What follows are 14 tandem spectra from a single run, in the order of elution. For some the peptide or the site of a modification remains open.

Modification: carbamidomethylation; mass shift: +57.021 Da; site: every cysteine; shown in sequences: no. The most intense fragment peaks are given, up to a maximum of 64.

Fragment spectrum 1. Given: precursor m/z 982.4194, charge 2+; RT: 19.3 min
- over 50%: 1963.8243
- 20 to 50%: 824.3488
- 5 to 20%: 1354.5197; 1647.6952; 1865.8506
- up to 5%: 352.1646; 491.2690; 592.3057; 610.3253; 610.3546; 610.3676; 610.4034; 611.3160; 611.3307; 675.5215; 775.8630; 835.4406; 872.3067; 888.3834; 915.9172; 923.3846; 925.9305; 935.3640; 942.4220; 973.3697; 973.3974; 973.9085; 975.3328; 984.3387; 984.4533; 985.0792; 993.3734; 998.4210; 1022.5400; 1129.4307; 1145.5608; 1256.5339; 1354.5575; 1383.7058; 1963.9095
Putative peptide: TSQPPVPQGEAEEDS(ph)QGK (90%)
Mods: phosphorylation on S15
Intensity explained: 74%
Bonds covered: 5 of 17
Measured neutral mass: 1962.824 Da
Peaks accounted for: 872.31 y7+ | 1354.52 y12+ | 1647.70 y15+ | 824.35 y15++ | 888.38 y16++ | 610.33 b6+ | 835.44 b8+ | 1256.53 y12-H3PO4+ | 923.38 y17-NH3++ | 592.31 b6-H2O+ | 973.91 precursor-NH3++ | 1963.82 precursor+

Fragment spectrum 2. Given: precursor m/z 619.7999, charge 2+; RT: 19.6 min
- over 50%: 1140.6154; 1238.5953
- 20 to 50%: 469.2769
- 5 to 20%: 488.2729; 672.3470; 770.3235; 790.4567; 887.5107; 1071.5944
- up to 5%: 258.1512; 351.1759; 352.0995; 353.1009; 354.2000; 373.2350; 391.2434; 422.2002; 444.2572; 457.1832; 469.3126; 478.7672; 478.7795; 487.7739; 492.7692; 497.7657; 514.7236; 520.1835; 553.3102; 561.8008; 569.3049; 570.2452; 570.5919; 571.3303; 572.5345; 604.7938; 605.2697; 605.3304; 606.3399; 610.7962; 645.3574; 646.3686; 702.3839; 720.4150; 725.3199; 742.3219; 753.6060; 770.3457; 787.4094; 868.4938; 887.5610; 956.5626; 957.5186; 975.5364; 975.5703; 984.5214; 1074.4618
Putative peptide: S(ph)PSPALHPPQK (99%)
Mods: phosphorylation on S1
Intensity explained: 46%
Bonds covered: 7 of 10
Measured neutral mass: 1237.585 Da
Peaks accounted for: 469.28 y4+ | 606.34 y5+ | 790.46 y7+ | 887.51 y8+ | 444.26 y8++ | 487.77 y9++ | 1071.59 y10+ | 520.18 b5+ | 770.32 b7+ | 957.52 y9-NH3+ | 478.77 y9-H2O++ | 422.20 b5-H3PO4+ | 672.35 b7-H3PO4+ | 610.80 precursor-H2O++ | 1238.60 precursor+

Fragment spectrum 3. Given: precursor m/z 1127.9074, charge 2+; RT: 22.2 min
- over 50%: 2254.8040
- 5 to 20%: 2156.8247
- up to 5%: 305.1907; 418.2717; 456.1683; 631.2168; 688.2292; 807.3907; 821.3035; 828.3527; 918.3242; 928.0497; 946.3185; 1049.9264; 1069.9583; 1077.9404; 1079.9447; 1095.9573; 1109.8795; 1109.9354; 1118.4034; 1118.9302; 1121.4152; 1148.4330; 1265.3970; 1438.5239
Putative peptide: AGEEDEGEEDSDS(ph)DYEISAK (30%); alternatively AGEEDEGEEDS(ph)DSDYEISAK (25%); alternatively AGEEDEGEEDSDSDYEIS(ph)AK (20%); alternatively AGEEDEGEEDSDSDY(ph)EISAK (15%)
Same sequence; the site is what is uncertain.
Measured neutral mass: 2253.800 Da
Peaks accounted for for the leading candidate: 418.27 y4+ | 1438.52 y12+ | 631.22 b6+ | 688.23 b7+ | 946.32 b9+ | 807.39 y7-H2O+ | 918.32 a9+ | 2254.80 precursor+

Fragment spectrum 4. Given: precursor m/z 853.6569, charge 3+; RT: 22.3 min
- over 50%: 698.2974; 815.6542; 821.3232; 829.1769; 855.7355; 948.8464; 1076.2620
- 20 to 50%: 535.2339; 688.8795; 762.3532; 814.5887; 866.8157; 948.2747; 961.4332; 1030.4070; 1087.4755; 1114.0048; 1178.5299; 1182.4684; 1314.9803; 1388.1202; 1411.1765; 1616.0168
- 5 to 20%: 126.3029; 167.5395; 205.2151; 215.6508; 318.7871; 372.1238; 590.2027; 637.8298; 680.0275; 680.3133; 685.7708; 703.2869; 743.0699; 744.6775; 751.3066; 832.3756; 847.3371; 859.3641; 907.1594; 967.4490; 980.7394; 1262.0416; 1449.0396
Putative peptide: KETWDTAEEDSGTDS(ph)EYDESGK (30%); alternatively KETWDTAEEDSGT(ph)DSEYDESGK (20%); alternatively KETWDTAEEDS(ph)GTDSEYDESGK (10%)
Same sequence; the site is what is uncertain.
Measured neutral mass: 2557.949 Da
Peaks accounted for for the leading candidate: 535.23 y5+ | 698.30 y6+ | 832.38 b7+ | 961.43 b8+ | 866.82 b15++

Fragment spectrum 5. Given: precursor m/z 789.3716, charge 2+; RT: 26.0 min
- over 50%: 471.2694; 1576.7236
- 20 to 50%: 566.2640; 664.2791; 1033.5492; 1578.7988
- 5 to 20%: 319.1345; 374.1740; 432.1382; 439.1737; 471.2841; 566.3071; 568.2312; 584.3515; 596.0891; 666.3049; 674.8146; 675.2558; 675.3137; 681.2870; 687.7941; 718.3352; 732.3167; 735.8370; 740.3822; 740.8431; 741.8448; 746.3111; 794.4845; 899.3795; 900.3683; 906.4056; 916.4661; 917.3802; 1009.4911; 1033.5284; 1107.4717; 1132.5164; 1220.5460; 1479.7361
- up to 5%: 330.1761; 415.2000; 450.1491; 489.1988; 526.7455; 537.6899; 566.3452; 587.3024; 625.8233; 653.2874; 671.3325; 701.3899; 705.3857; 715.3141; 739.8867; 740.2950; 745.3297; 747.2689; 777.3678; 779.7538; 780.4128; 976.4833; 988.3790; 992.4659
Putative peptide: AASQGSDS(ph)PLLPAQR (85%); alternatively AASQGS(ph)DSPLLPAQR (15%)
Same sequence; the site is what is uncertain.
Mods: phosphorylation on S8
Intensity explained: 24%
Bonds covered: 7 of 14
Measured neutral mass: 1576.729 Da
Peaks accounted for for the leading candidate: 471.27 y4+ | 584.35 y5+ | 794.48 y7+ | 1220.55 y11+ | 674.81 y12++ | 718.34 y13++ | 415.20 b5+ | 1107.47 b11+ | 625.82 y12-H3PO4++ | 666.30 y12-NH3++ | 745.33 y14-NH3++ | 1009.49 b11-H3PO4+ | 740.38 precursor-H3PO4++ | 675.31 y12++ iso1

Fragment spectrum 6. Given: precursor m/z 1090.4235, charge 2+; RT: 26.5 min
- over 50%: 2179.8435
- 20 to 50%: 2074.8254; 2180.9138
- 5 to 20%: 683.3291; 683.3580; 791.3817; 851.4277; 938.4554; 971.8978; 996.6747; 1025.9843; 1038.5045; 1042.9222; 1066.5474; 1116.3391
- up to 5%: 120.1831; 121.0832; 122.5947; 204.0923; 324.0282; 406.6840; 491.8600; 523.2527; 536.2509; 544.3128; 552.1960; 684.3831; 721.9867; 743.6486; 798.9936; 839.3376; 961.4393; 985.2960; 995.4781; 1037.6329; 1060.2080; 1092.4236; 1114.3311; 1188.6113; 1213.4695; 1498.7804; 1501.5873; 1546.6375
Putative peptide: S(ph)EDEDSLEEAGSPAPGPCPR (50%); alternatively SEDEDS(ph)LEEAGSPAPGPCPR (40%)
Same sequence; the site is what is uncertain.
Measured neutral mass: 2178.832 Da
Peaks accounted for for the leading candidate: 683.33 y6+ | 851.43 y8+ | 938.46 y9+ | 995.48 y10+ | 985.30 b8+ | 1114.33 b9+ | 2179.84 precursor+

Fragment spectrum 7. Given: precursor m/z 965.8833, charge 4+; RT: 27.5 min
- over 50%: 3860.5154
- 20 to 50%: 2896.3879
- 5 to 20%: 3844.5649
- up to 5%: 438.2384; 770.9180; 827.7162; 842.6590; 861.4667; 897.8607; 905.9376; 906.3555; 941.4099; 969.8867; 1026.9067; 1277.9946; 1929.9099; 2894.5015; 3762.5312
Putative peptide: IKEEPVS(ph)EEGEEDEEQEAEEEPMDTS(ph)PSGLHSK (25%); alternatively IKEEPVS(ph)EEGEEDEEQEAEEEPMDTSPSGLHS(ph)K (10%); alternatively IKEEPVS(ph)EEGEEDEEQEAEEEPMDTSPS(ph)GLHSK (5%); alternatively IKEEPVSEEGEEDEEQEAEEEPMDTS(ph)PSGLHS(ph)K (5%)
Same sequence; the site is what is uncertain.
Measured neutral mass: 3859.504 Da
Peaks accounted for for the leading candidate: 897.86 y16++ | 3860.52 precursor+

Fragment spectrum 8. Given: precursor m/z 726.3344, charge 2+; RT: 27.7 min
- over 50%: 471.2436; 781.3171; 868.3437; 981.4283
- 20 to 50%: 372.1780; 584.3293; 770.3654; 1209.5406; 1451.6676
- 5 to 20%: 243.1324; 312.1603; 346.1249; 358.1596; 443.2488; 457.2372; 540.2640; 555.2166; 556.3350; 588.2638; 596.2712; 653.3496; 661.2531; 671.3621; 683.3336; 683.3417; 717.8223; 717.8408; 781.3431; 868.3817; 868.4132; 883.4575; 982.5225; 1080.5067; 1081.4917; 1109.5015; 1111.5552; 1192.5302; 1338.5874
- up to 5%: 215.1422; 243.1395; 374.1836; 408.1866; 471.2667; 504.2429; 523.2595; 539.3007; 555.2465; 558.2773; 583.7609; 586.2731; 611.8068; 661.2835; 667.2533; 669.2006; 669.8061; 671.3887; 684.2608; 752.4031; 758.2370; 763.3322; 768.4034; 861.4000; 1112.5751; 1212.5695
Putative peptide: IEEVLSPEGS(ph)PSK (50%); alternatively IEEVLSPEGSPS(ph)K (50%)
Same sequence; the site is what is uncertain.
Measured neutral mass: 1450.654 Da
Peaks accounted for for the leading candidate: 555.22 y5+ | 684.26 y6+ | 781.32 y7+ | 868.34 y8+ | 981.43 y9+ | 1080.51 y10+ | 1209.54 y11+ | 1338.59 y12+ | 669.81 y12++ | 243.13 b2+ | 372.18 b3+ | 471.24 b4+ | 584.33 b5+ | 671.36 b6+ | 768.40 b7+ | 457.24 y5-H3PO4+ | 586.27 y6-H3PO4+ | 683.33 y7-H3PO4+ | 770.37 y8-H3PO4+ | 883.46 y9-H3PO4+ | 982.52 y10-H3PO4+ | 1111.56 y11-H3PO4+ | 1192.53 y11-NH3+ | 596.27 y11-H2O++ | 661.28 y12-NH3++ | 653.35 b6-H2O+ | 215.14 a2+ | 443.25 a4+ | 556.34 a5+ | 717.82 precursor-NH3++ | 1451.67 precursor+ | 358.16 int EEV

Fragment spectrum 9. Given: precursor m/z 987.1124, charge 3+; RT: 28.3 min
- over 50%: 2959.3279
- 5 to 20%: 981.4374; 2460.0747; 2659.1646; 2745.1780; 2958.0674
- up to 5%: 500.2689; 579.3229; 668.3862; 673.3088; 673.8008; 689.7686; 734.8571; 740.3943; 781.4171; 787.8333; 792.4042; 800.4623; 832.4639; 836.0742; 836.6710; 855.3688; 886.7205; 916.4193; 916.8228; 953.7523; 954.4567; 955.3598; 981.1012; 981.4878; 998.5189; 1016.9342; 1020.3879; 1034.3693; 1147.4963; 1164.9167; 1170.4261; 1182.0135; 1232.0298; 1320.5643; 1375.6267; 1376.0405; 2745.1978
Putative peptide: TLSPTPASATAPTSQGIPTSDEES(ph)T(ph)PKK (15%); alternatively TLSPTPASATAPTSQGIPTS(ph)DEEST(ph)PKK (15%); alternatively TLSPTPASATAPTSQGIPT(ph)SDEEST(ph)PKK (10%); alternatively TLSPTPASATAPTSQGIPTS(ph)DEES(ph)TPKK (5%)
Same sequence; the site is what is uncertain.
Measured neutral mass: 2958.315 Da
Peaks accounted for for the leading candidate: 689.77 y11++ | 1016.93 y18++ | 1182.01 y22++ | 2460.07 y23+ | 2745.20 y26+ | 500.27 b5+ | 998.52 b11+ | 579.32 b6-H2O+ | 954.46 precursor-H3PO4+++ | 981.10 precursor-H2O+++ | 981.44 precursor-NH3+++ | 2959.33 precursor+

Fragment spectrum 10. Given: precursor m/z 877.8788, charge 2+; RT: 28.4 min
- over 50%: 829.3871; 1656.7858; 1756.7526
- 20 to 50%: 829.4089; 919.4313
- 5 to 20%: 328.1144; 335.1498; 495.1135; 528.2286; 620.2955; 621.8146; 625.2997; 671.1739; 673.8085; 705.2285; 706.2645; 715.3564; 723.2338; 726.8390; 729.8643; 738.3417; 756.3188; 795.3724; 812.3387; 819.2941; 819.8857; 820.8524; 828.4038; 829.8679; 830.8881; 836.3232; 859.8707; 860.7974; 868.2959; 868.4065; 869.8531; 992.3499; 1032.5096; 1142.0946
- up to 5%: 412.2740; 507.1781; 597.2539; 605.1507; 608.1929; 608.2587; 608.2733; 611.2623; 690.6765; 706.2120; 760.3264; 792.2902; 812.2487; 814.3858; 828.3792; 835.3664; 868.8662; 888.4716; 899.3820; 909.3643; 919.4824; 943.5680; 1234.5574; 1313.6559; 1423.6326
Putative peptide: NDS(ph)PTQIPVSSDVCR (80%); alternatively NDSPT(ph)QIPVSSDVCR (10%)
Same sequence; the site is what is uncertain.
Measured neutral mass: 1753.743 Da
Peaks accounted for for the leading candidate: 335.15 y2+ | 919.43 y8+ | 1032.51 y9+ | 820.85 y14++ | 723.23 b6+ | 836.32 b7+ | 812.34 y14-NH3++ | 705.23 b6-H2O+ | 706.21 b6-NH3+ | 738.34 b7-H3PO4+ | 819.29 b7-NH3+ | 868.87 precursor-H2O++

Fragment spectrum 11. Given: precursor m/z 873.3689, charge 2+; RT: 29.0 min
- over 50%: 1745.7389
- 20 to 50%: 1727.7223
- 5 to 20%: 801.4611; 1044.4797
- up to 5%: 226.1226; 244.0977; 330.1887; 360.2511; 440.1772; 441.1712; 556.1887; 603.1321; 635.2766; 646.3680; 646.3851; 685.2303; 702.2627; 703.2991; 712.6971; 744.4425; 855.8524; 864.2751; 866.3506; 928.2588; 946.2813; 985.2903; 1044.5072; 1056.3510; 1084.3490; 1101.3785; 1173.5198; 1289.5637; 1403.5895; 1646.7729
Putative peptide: QDVDDEY(ph)GVSQALAR (90%)
Mods: phosphorylation on Y7
Intensity explained: 70%
Bonds covered: 6 of 14
Measured neutral mass: 1744.723 Da
Peaks accounted for: 744.44 y7+ | 801.46 y8+ | 1044.48 y9+ | 1173.52 y10+ | 1403.59 y12+ | 702.26 b6+ | 1101.38 b9+ | 440.18 b4-H2O+ | 556.19 b5-NH3+ | 685.23 b6-NH3+ | 928.26 b7-NH3+ | 985.29 b8-NH3+ | 1084.35 b9-NH3+ | 1745.74 precursor+

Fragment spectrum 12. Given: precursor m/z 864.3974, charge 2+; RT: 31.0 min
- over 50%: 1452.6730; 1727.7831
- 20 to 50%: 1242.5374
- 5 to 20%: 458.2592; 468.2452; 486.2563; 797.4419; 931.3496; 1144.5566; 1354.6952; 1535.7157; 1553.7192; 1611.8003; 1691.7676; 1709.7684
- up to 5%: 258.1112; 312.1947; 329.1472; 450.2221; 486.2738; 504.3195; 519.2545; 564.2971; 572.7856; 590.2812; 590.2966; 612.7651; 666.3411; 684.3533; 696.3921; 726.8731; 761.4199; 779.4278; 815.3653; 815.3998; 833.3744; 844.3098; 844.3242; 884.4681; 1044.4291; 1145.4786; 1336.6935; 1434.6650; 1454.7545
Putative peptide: SSTPLPTISS(ph)SAENTR (50%); alternatively SSTPLPTISSS(ph)AENTR (50%)
Same sequence; the site is what is uncertain.
Measured neutral mass: 1726.780 Da
Peaks accounted for for the leading candidate: 519.25 y4+ | 590.30 y5+ | 844.32 y7+ | 931.35 y8+ | 1044.43 y9+ | 1145.48 y10+ | 1242.54 y11+ | 1452.67 y13+ | 1553.72 y14+ | 486.26 b5+ | 684.35 b7+ | 797.44 b8+ | 884.47 b9+ | 833.37 y8-H3PO4+ | 1144.56 y11-H3PO4+ | 572.79 y11-H3PO4++ | 612.77 y11-H2O++ | 1354.70 y13-H3PO4+ | 1434.67 y13-H2O+ | 1535.72 y14-H2O+ | 258.11 b3-H2O+ | 468.25 b5-H2O+ | 666.34 b7-H2O+ | 779.43 b8-H2O+ | 458.26 a5+ | 815.40 precursor-H3PO4++ | 1727.78 precursor+

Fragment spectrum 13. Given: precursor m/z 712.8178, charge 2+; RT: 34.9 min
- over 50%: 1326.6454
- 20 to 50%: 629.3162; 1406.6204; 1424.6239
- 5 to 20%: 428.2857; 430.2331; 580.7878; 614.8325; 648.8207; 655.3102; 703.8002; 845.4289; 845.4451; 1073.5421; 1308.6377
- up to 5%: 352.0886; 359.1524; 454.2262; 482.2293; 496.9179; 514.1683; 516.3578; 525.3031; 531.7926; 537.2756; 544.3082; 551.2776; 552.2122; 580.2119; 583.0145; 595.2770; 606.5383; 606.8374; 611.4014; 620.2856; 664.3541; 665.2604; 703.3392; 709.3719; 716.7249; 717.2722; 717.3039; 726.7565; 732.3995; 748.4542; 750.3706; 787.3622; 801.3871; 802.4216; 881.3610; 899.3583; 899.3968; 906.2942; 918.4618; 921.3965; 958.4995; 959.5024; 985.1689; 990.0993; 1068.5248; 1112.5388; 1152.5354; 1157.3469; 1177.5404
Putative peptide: S(ph)PSDLHIS(ph)PLAK (99%)
Mods: phosphorylation on S1 and phosphorylation on S8
Intensity explained: 32%
Bonds covered: 8 of 11
Measured neutral mass: 1423.621 Da
Peaks accounted for: 428.29 y4+ | 595.28 y5+ | 845.43 y7+ | 958.50 y8+ | 1073.54 y9+ | 537.28 y9++ | 580.79 y10++ | 629.32 y11++ | 352.09 b3+ | 580.21 b5+ | 717.27 b6+ | 531.79 y10-H3PO4++ | 482.23 b5-H3PO4+ | 899.36 b8-H3PO4+ | 703.80 precursor-H2O++ | 1424.62 precursor+

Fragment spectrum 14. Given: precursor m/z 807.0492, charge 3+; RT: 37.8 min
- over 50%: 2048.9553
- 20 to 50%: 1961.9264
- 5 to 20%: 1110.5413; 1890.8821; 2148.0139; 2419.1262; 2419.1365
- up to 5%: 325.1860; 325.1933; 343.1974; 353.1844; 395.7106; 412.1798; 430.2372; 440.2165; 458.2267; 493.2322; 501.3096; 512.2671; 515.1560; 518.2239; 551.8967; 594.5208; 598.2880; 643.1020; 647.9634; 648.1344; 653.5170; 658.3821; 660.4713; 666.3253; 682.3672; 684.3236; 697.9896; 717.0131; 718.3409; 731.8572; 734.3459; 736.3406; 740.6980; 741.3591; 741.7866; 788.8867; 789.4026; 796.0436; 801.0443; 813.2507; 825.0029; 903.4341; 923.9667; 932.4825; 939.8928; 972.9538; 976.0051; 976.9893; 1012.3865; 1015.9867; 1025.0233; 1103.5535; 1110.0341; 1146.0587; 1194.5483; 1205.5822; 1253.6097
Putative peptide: EAAVSASDILQESAIHS(ph)PGTVEK (50%); alternatively EAAVSASDILQESAIHSPGT(ph)VEK (5%)
Same sequence; the site is what is uncertain.
Measured neutral mass: 2418.126 Da
Peaks accounted for for the leading candidate: 1890.88 y17+ | 1961.93 y18+ | 2048.96 y19+ | 2148.01 y20+ | 1110.03 y21++ | 458.23 b5+ | 932.48 y18-H3PO4++ | 972.95 y18-NH3++ | 976.01 y19-H3PO4++ | 1015.99 y19-H2O++ | 353.18 b4-H2O+ | 440.22 b5-H2O+ | 598.29 b7-H2O+ | 801.04 precursor-H2O+++ | 2419.14 precursor+

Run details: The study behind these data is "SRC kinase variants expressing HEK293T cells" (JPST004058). Species of origin: Homo sapiens. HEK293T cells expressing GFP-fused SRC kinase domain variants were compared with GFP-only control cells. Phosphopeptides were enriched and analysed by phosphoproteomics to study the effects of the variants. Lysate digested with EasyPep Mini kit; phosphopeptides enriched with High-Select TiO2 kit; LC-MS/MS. The sample: strain: HEK293T; material: cell lysate; extract: TiO2 phosphopeptide enrichment. For digestion, trypsin was used.